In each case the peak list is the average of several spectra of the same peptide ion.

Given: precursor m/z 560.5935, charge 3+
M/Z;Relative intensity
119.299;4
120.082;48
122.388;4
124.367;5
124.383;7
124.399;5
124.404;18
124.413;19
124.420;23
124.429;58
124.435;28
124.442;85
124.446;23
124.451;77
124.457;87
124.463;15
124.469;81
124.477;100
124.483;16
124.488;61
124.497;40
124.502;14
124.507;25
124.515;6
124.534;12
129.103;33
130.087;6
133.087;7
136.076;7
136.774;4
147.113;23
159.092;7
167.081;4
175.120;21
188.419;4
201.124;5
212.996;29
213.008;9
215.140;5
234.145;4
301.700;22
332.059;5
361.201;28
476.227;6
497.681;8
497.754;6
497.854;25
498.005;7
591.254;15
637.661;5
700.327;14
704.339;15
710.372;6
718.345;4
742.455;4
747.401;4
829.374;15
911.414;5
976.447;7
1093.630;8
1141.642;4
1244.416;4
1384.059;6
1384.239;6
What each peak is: 175.120 y1; 361.201 y2; 476.227 y3; 591.254 y4; 704.339 y5; 700.327 b6; 829.374 b7; 976.447 b8; 120.082 imm F; 159.092 imm W
Proposed peptides:
#1 LREGEDEFLDDWR | 90%
Modifications: none
Theoretical neutral mass: 1678.7587 Da
Backbone bonds with an ion: 7 of 12
Protein's organism: Escherichia coli
Residues whose order the peaks leave open: L1-D6

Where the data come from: The biological material was derived from Escherichia coli. These are HCD spectra.